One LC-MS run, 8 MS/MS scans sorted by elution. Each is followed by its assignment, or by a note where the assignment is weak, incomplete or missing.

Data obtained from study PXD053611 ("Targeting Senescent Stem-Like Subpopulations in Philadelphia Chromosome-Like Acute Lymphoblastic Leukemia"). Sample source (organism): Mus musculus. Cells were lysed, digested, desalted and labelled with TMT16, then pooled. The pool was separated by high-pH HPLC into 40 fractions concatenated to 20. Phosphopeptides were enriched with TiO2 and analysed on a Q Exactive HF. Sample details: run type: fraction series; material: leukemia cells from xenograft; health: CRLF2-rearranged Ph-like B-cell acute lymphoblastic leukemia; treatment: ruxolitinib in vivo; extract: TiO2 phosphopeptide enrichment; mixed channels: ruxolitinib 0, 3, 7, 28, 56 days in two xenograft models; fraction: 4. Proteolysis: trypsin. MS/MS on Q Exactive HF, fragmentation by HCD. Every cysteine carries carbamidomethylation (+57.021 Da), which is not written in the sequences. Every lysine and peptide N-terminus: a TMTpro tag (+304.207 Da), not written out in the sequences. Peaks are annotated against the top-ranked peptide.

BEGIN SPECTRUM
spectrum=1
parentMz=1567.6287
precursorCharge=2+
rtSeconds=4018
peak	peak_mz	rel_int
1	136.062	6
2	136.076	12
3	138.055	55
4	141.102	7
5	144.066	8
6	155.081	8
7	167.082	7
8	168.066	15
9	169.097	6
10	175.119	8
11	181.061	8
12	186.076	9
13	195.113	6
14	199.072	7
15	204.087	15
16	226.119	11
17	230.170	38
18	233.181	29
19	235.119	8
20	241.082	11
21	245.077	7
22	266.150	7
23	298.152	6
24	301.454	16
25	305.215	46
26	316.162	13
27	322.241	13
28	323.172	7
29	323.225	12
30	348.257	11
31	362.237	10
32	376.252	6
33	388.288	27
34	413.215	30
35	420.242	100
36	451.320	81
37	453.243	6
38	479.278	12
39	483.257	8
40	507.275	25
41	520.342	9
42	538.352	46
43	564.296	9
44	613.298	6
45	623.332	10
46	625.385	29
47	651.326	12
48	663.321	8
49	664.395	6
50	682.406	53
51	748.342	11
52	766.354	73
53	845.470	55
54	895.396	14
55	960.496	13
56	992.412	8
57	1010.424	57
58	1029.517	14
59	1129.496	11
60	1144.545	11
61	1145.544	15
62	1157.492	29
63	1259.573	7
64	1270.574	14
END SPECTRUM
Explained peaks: 136.076 [imm Y]; 245.077 [int. DE]; 305.215 [cleaved tag]; 420.242 [b1]; 451.320 [y1]; 479.278 [a2]; 507.275 [b2]; 520.342 [y2-H2O]; 538.352 [y2]; 564.296 [b3]; 623.332 [a4]; 625.385 [y3]; 651.326 [b4]; 664.395 [y4-H2O]; 682.406 [y4]; 748.342 [b5-H2O]; 766.354 [b5]; 845.470 [y5]; 895.396 [b6]; 960.496 [y6]; 992.412 [b7-H2O]; 1010.424 [b7]; 1029.517 [y7-H3PO4]; 1129.496 [a8]; 1144.545 [y8-H3PO4]; 1145.544 [y8-H3PO4 M+1]; 1157.492 [b8]; 1259.573 [y9-H3PO4]; 1270.574 [b9]
Top hit: DSGSDEDFLM[Oxidation]EDDDDS[Phospho]DYGSSK isolated at M+1
Estimated confidence: 99%
Could also be: -
Mods: oxidation on M10 and phosphorylation on S16 | Theoretical neutral mass: 3132.2412 Da | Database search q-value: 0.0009 | Organism: Mus musculus

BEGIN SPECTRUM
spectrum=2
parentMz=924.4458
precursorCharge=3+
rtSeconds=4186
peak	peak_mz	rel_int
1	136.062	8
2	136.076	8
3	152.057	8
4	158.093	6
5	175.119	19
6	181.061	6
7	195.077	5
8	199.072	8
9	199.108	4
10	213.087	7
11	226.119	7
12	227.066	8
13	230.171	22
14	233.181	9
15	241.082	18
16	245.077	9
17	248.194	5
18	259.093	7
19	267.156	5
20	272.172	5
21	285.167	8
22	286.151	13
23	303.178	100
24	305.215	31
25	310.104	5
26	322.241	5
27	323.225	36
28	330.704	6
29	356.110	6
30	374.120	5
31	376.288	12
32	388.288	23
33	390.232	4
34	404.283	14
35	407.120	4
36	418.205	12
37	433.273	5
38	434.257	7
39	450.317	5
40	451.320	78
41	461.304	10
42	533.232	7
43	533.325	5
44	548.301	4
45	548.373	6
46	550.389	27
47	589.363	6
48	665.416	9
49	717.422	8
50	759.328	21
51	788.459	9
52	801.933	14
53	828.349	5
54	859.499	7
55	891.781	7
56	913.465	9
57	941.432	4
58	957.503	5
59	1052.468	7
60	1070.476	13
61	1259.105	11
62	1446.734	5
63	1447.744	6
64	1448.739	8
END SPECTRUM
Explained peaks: 158.093 [y1-NH3]; 175.119 [y1]; 285.167 [y2-H2O]; 286.151 [y2-NH3]; 303.178 [y2]; 305.215 [cleaved tag]; 376.288 [a1]; 404.283 [b1]; 418.205 [y3]; 461.304 [b2]; 533.232 [y4]; 589.363 [b4]; 717.422 [b6]; 759.328 [y6]; 788.459 [b7]; 801.933 [b14(2+)]; 828.349 [y7-H3PO4]; 859.499 [b8]; 941.432 [y8-H3PO4]; 957.503 [b17-H3PO4(2+)]; 1070.476 [y9-H3PO4]
Top hit: VGAGAGAAPFREVDEIS[Phospho]PEDDQR isolated at M+1
Estimated confidence: 99%
Could also be: -
Mods: phosphorylation on S17 | Theoretical neutral mass: 2769.2932 Da | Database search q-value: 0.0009 | Organism: Mus musculus

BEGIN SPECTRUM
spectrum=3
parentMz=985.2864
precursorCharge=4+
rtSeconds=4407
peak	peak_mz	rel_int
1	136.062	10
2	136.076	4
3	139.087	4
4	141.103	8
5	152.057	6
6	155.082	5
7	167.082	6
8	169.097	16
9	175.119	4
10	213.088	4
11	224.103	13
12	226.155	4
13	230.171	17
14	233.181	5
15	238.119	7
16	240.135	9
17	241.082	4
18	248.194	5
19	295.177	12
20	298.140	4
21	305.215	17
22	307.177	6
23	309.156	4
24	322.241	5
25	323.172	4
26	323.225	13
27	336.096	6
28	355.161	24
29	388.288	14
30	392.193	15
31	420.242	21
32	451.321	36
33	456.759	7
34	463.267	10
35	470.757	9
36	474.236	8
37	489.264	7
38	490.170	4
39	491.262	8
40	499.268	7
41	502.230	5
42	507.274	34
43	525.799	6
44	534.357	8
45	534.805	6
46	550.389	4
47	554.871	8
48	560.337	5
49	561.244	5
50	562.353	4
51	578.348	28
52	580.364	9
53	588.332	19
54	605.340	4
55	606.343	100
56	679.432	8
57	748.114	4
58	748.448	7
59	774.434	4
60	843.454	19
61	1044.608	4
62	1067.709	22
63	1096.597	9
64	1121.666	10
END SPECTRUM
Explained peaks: 141.103 [int. PA-CO]; 155.082 [int. PG]; 169.097 [int. PA]; 240.135 [int. PAA]; 298.140 [int. PAE]; 305.215 [cleaved tag]; 336.096 [int. PAS[Phospho]]; 355.161 [int. PAAD]; 420.242 [b1]; 451.321 [y1]; 489.264 [b2-H2O]; 490.170 [int. PAS[Phospho]PG]; 502.230 [int. PAADF]; 507.274 [b2]; 534.357 [y4(2+)]; 578.348 [a3]; 588.332 [b3-H2O]; 606.343 [b3]; 748.114 [y12(3+)]; 748.448 [y12(3+) M+1]; 774.434 [b5]; 843.454 [b6-H3PO4]; 1067.709 [y4]; 1096.597 [b9-H3PO4]; 1121.666 [y12(2+)]
Top hit: DSVPAS[Phospho]PGVPAADFPAETEQSKPSKK isolated at M+1
Estimated confidence: 90%
Could also be: -
Mods: phosphorylation on S6 | Theoretical neutral mass: 3936.1028 Da | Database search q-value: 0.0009 | Organism: Mus musculus

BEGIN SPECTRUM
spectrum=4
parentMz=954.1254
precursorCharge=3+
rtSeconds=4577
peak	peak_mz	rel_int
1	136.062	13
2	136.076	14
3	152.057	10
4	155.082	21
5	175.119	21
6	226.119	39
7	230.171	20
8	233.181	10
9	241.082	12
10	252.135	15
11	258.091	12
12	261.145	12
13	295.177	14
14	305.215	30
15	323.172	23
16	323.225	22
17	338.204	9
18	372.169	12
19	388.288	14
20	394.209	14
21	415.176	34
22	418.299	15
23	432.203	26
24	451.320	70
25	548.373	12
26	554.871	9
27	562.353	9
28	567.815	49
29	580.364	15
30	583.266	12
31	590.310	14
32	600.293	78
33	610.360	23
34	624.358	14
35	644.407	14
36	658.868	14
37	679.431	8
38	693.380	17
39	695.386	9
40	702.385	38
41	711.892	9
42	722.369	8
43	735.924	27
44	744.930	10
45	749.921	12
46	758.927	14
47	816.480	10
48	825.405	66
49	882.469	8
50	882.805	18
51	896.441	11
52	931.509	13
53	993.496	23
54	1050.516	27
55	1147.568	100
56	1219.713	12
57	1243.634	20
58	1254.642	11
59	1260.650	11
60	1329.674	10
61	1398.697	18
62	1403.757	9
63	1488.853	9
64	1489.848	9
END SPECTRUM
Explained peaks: 136.076 [imm Y]; 155.082 [int. PG]; 175.119 [y1]; 226.119 [int. PQ]; 252.135 [int. PGP]; 258.091 [int. PC]; 305.215 [cleaved tag]; 323.172 [int. PQP]; 394.209 [int. PAPQ]; 415.176 [y3-NH3]; 418.299 [b1]; 432.203 [y3]; 567.815 [b8-H3PO4(2+)]; 583.266 [y5-NH3]; 600.293 [y5]; 624.358 [b9-H3PO4(2+)]; 644.407 [b3-NH3]; 825.405 [y7]; 896.441 [y8]; 993.496 [y9]; 1050.516 [y10]; 1147.568 [y11]; 1243.634 [y12-NH3]; 1260.650 [y12]; 1329.674 [y13-H3PO4]
Top hit: LSRPSYGS[Phospho]ISS[Phospho]LPGPAPQPAPCR isolated at M+1
Estimated confidence: 70%
Could also be: LSRPSYGS[Phospho]IS[Phospho]SLPGPAPQPAPCR isolated at M+1 [15%]; LSRPS[Phospho]YGSISS[Phospho]LPGPAPQPAPCR isolated at M+1 [5%]
Organism: Mus musculus

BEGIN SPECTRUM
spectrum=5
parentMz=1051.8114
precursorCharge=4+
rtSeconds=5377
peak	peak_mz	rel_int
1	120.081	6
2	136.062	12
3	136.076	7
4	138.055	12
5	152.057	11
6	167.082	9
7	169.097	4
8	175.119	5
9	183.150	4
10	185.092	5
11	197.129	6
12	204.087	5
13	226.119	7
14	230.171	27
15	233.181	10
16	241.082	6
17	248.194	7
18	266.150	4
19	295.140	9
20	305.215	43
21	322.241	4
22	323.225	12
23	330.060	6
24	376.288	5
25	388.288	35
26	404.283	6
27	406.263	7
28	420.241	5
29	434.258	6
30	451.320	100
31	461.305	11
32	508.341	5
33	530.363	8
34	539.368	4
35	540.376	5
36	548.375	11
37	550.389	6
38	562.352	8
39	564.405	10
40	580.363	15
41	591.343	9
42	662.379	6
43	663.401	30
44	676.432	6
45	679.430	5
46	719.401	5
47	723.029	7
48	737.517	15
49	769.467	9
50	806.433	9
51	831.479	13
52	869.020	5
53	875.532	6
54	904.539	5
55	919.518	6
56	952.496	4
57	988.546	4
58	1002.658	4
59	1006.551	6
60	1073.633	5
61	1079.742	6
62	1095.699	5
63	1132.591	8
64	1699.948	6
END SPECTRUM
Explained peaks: 120.081 [imm F]; 305.215 [cleaved tag]; 406.263 [b1]; 451.320 [y1]; 591.343 [b3]; 662.379 [b4]; 663.401 [y3]; 719.401 [b5]; 769.467 [y8(2+)]; 806.433 [b6]; 831.479 [b12-H3PO4(2+)]; 875.532 [int. PIMTK]; 919.518 [b7]; 988.546 [b8-H2O]; 1006.551 [b8]; 1095.699 [y4]; 1132.591 [b10-H3PO4]
Top hit: TGQAGSLSGS[Phospho]PKPFS[Phospho]PQAPTPIMTKPDK isolated at M+2
Estimated confidence: 55%
Could also be: TGQAGSLSGS[Phospho]PKPFSPQAPT[Phospho]PIMTKPDK isolated at M+2 [30%]
Organism: Mus musculus

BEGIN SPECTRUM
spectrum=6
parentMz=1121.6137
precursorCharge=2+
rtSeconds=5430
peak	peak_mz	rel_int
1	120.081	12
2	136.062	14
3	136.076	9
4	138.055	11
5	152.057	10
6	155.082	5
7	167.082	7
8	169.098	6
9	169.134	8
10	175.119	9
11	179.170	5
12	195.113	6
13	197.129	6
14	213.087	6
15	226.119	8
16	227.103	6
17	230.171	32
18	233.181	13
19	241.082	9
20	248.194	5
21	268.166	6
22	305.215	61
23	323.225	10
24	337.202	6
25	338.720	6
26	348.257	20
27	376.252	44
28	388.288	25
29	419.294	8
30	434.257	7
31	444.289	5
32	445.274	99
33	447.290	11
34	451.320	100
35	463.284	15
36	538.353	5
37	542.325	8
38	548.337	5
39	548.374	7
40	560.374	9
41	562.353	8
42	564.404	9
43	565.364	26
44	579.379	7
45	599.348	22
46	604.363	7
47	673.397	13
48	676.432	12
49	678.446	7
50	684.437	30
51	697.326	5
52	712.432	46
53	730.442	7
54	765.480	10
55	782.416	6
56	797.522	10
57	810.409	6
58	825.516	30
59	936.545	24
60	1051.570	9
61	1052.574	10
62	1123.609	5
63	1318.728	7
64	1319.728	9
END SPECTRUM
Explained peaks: 155.082 [int. PG]; 169.134 [int. PV-CO]; 197.129 [int. PV]; 268.166 [int. PGL]; 305.215 [cleaved tag]; 348.257 [a1]; 376.252 [b1]; 445.274 [b2-H3PO4]; 451.320 [y1]; 542.325 [b3-H3PO4]; 548.337 [y2-NH3]; 565.364 [y2]; 599.348 [b4-H3PO4]; 678.446 [y3]; 697.326 [b4]; 712.432 [b5-H3PO4]; 765.480 [y4]; 782.416 [a5]; 810.409 [b5]; 825.516 [b6-H3PO4]; 936.545 [y6]
Top hit: AS[Phospho]PGLLPVANGNSLNK isolated at M+2
Estimated confidence: 55%
Could also be: -

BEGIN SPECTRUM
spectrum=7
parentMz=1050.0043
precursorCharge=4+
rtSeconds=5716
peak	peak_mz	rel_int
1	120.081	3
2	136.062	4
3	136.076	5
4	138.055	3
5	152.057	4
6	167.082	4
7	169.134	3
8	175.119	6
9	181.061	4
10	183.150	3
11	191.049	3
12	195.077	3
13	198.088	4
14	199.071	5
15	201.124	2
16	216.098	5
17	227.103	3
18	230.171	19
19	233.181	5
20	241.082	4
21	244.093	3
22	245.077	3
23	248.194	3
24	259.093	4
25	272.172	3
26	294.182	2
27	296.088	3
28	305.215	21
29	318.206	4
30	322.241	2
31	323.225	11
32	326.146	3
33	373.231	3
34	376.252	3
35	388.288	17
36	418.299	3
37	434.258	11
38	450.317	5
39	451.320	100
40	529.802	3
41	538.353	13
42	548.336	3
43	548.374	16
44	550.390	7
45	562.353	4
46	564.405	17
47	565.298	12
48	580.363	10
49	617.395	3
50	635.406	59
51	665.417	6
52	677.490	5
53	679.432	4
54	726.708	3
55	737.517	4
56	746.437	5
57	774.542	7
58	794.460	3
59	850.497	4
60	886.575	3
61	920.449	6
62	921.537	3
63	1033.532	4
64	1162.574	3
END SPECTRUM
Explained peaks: 198.088 [int. QS-H2O]; 201.124 [int. LS]; 216.098 [int. QS]; 227.103 [int. PE]; 241.082 [int. EE-H2O]; 244.093 [int. DQ]; 259.093 [int. EE]; 305.215 [cleaved tag]; 318.206 [y3(2+)]; 373.231 [y4-H2O(2+)]; 434.258 [b1]; 451.320 [y1]; 538.353 [y2]; 565.298 [b2]; 617.395 [y3-H2O]; 635.406 [y3]; 746.437 [y4-NH3]; 850.497 [y5]; 920.449 [b6]; 1033.532 [b7]; 1162.574 [b8]
Top hit: EMPGSNIES[Phospho]S[Phospho]PEVEERPAVLSALDQSQSQPSK isolated at M+2
Estimated confidence: 25%
Could also be: EMPGSNIESS[Phospho]PEVEERPAVLSALDQS[Phospho]QSQPSK isolated at M+2 [25%]; EMPGSNIESS[Phospho]PEVEERPAVLS[Phospho]ALDQSQSQPSK isolated at M+2 [20%]; EMPGSNIES[Phospho]SPEVEERPAVLSALDQS[Phospho]QSQPSK isolated at M+2 [5%]

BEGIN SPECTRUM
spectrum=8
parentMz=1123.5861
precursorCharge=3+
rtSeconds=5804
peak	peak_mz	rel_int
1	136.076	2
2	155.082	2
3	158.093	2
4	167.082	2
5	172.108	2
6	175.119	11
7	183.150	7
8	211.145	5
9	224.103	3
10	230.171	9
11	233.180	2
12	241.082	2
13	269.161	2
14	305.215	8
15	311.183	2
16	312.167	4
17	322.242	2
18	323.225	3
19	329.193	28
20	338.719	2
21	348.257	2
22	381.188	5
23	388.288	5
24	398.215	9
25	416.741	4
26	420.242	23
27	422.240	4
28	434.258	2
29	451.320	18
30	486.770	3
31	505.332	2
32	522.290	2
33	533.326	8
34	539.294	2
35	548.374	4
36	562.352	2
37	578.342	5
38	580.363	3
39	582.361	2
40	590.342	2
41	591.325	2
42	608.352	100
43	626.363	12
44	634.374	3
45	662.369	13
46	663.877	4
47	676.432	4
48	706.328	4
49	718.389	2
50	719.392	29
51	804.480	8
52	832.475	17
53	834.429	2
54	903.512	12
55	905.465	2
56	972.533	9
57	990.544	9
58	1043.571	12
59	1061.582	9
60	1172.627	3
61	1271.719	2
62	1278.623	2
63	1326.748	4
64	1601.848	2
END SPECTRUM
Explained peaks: 155.082 [int. PG]; 158.093 [y1-NH3]; 175.119 [y1]; 183.150 [int. PI-CO]; 211.145 [int. PI]; 305.215 [cleaved tag]; 311.183 [y3-H2O]; 312.167 [y3-NH3]; 329.193 [y3]; 398.215 [y4-H3PO4]; 420.242 [b1]; 505.332 [a2]; 533.326 [b2]; 608.352 [y6-H3PO4]; 634.374 [a3]; 662.369 [b3]; 663.877 [y11-H3PO4(2+)]; 706.328 [y6]; 719.392 [b4]; 804.480 [a5]; 832.475 [b5]; 903.512 [b6]; 972.533 [b7-H2O]; 990.544 [b7]; 1043.571 [b8-H2O]; 1061.582 [b8]; 1271.719 [b10]; 1326.748 [y11-H3PO4]
Top hit: DLEGLASAPIITGSQADGGKGDPLS[Phospho]PGR isolated at M+1
Estimated confidence: 99%
Could also be: -
Mods: phosphorylation on S25 | Theoretical neutral mass: 3366.7318 Da | Organism: Mus musculus